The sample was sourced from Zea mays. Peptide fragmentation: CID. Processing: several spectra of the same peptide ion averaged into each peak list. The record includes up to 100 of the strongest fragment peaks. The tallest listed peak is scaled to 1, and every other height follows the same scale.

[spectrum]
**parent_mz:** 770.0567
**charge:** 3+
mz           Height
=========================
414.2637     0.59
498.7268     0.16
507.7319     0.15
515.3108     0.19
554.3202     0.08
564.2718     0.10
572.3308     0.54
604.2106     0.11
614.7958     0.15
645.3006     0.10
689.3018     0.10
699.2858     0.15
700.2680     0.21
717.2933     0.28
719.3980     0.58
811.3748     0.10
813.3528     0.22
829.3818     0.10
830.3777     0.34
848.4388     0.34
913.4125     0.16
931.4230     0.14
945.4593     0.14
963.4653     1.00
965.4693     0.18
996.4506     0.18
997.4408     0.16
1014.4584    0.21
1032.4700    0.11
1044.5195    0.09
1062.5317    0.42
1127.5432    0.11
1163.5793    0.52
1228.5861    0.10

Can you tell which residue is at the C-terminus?
The residue is lysine (K).

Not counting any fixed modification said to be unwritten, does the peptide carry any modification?
No, none.

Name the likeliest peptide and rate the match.
ANSESDLLTTITVDEFGTPGLK
Confidence: 99%
Next best: none found

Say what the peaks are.
414.2637 -> y_4 | 515.3108 -> y_5 | 554.3202 -> y_6-H2O | 572.3308 -> y_6 | 604.2106 -> b_6 | 689.3018 -> a_7 | 699.2858 -> b_7-H2O | 700.2680 -> b_7-NH3 | 717.2933 -> b_7 | 719.3980 -> y_7 | 813.3528 -> b_8-NH3 | 830.3777 -> b_8 | 848.4388 -> y_8 | 913.4125 -> b_9-H2O | 931.4230 -> b_9 | 945.4593 -> y_9-H2O | 963.4653 -> y_9 | 1014.4584 -> b_10-H2O | 1032.4700 -> b_10 | 1044.5195 -> y_10-H2O | 1062.5317 -> y_10 | 1127.5432 -> b_11-H2O | 1163.5793 -> y_11 | 1228.5861 -> b_12-H2O

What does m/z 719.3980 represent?
It is y_7 at m/z 719.3980: the last 7 residues (FGTPGLK), charge 1+.